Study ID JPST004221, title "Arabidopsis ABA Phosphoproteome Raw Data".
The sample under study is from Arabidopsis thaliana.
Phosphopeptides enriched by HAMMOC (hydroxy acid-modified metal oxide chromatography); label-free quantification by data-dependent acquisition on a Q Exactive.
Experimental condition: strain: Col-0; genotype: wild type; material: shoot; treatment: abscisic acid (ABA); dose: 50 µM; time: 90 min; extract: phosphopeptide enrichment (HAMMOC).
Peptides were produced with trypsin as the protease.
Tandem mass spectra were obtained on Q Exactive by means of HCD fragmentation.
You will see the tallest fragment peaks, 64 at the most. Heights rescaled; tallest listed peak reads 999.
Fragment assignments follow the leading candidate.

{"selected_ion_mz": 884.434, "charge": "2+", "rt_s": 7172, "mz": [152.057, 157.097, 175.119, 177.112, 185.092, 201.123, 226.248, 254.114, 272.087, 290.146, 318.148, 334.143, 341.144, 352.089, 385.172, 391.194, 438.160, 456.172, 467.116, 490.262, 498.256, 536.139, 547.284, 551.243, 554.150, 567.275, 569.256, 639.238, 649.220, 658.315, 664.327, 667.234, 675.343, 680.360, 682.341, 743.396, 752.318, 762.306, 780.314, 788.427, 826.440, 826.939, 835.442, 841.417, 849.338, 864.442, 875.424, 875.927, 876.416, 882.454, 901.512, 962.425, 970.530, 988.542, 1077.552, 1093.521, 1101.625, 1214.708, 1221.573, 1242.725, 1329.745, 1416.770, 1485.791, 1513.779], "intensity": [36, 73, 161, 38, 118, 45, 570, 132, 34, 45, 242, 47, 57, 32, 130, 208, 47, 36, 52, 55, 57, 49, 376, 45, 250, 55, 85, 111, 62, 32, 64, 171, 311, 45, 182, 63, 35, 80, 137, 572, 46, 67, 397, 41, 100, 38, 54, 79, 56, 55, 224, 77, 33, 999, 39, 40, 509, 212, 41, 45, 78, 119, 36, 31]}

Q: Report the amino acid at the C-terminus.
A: R = arginine.

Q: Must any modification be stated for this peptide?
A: Yes, the following: phosphorylation on S3.

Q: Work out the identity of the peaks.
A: 175.12 (y_1) | 290.15 (y_2) | 391.19 (y_3) | 490.26 (y_4) | 547.28 (y_5) | 675.34 (y_6) | 788.43 (y_7) | 901.51 (y_8) | 988.54 (y_9) | 1101.63 (y_10) | 1214.71 (y_11) | 1329.75 (y_12) | 1416.77 (y_13) | 185.09 (b_2) | 352.09 (b_3) | 554.15 (b_5) | 667.23 (b_6) | 780.31 (b_7) | 1093.52 (b_10) | 1221.57 (b_11) | 658.32 (y_6-NH3) | 970.53 (y_9-H2O) | 1485.79 (y_14-H3PO4) | 743.40 (y_14-H3PO4++) | 254.11 (b_3-H3PO4) | 341.14 (b_4-H3PO4) | 456.17 (b_5-H3PO4) | 536.14 (b_5-H2O) | 569.26 (b_6-H3PO4) | 649.22 (b_6-H2O) | 682.34 (b_7-H3PO4) | 762.31 (b_7-H2O) | 849.34 (b_8-H2O) | 882.45 (b_9-H3PO4) | 962.43 (b_9-H2O) | 157.10 (a_2) | 639.24 (a_6) | 752.32 (a_7) | 835.44 (parent-H3PO4++) | 875.42 (parent-H2O++) | 201.12 (int LS) | 467.12 (int PS[Phospho]SD) | 875.93 (parent-H2O++ M+1)

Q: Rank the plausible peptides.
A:
- SPS[Phospho]SDLLSILQGVTDR: 0.95

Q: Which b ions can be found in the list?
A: b2, b3, b5, b6, b7, b10 and b11.

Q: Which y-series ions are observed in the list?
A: y1, y2, y3, y4, y5, y6, y7, y8, y9, y10, y11, y12 and y13.